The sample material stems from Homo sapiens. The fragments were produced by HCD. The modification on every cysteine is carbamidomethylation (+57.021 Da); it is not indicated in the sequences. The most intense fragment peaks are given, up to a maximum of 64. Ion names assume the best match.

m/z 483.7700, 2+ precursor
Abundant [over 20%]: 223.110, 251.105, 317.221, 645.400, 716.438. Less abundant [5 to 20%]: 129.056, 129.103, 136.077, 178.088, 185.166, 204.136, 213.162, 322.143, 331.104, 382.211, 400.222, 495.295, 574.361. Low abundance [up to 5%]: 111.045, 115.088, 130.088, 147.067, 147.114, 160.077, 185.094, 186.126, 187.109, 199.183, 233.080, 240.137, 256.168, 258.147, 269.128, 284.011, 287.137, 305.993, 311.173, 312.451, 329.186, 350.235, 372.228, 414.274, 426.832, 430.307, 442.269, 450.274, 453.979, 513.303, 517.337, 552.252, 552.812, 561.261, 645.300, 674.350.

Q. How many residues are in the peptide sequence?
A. 10 residues.

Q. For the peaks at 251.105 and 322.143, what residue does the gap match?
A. Gap 71.038: alanine (A), residue mass 71.037.

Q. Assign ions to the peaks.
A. [(129.103, "y1-H2O"), (130.088, "y1-NH3"), (136.077, "Imm-Y"), (147.114, "y1"), (186.126, "y2-H2O"), (187.109, "y2-NH3"), (204.136, "y2"), (223.110, "a2"), (240.137, "internal-GSI-H2O"), (251.105, "b2"), (258.147, "internal-GSI"), (287.137, "internal-AAGS"), (317.221, "y3"), (322.143, "b3"), (329.186, "internal-AGSI"), (430.307, "y4"), (517.337, "y5"), (574.361, "y6"), (645.400, "y7"), (716.438, "y8")]

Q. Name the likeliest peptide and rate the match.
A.
  SYAAGSIIGK	near certain, 99%

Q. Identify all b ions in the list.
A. b2 and b3.

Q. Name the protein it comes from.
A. RNA-binding protein Nova-1 (NOVA1, P51513), residues 58 to 67; the same sequence is also encoded elsewhere (other genes: 1).

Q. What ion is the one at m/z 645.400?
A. Ion y7 is the peak at m/z 645.400: the last 7 residues (AGSIIGK), charge 1+.

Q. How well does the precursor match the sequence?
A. The theoretical m/z is 483.7664, which gives an error of +7.5 ppm.